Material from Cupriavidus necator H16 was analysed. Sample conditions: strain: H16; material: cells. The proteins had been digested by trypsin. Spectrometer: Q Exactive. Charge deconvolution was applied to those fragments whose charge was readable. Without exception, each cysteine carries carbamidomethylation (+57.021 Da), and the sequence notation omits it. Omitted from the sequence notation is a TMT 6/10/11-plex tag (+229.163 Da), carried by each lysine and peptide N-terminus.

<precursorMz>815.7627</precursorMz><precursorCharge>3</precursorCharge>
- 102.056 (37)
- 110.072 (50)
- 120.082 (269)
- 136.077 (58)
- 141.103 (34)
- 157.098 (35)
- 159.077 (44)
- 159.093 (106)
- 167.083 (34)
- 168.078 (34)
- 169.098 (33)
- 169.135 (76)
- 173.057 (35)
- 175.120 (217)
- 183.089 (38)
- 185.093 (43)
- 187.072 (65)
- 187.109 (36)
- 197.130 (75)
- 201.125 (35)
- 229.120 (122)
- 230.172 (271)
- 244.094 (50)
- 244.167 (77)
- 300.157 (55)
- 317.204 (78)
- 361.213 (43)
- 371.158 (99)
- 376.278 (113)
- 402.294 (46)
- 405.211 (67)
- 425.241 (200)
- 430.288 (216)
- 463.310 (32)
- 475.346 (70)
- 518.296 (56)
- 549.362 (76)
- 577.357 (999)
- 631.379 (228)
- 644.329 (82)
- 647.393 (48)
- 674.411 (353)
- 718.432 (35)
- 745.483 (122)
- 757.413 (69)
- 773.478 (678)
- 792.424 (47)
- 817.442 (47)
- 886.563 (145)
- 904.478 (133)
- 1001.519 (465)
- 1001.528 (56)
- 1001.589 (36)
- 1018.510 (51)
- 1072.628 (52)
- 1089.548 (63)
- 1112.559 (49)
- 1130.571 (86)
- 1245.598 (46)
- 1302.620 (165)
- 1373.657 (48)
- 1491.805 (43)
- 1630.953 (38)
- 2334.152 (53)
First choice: SLFPVIDAAGDEPSADLLTQ[+0.9840]R
Confidence: 0.50
Close rivals: SIFPVIDAAGDEPSADLLTQ[+0.9840]R (prob. 0.50)
Leucine and isoleucine cannot be told apart here.
Precursor neutral mass: 2444.266 Da
Labelled peaks under the best match:
175.12 y1 +R
405.21 y3 +TQ[+0.9840]
518.30 y4 +L
631.38 y5 +L
817.44 y7 +AD
904.48 y8 +S
1001.53 y9 +P
1130.57 y10 +E
1245.60 y11 +D
1302.62 y12 +G
1373.66 y13 +A
317.20 b1 +S
430.29 b2 +L
577.36 b3 +F
674.41 b4 +P
773.48 b5 +V
886.56 b6 +I
1001.59 b7 +D
1072.63 b8 +A
1112.56 y10-H2O
402.29 a2
549.36 a3
745.48 a5
157.10 internal PS-CO
159.08 internal SA
167.08 internal PS-H2O
169.14 internal PV-CO
173.06 internal GD
185.09 internal PS
187.07 internal DA
197.13 internal PV
201.13 internal ID-CO
229.12 internal ID
244.09 internal AGD
300.16 internal IDA
371.16 internal PSAD
425.24 internal PVID
102.06 imm. E
120.08 imm. F
230.17 tag ion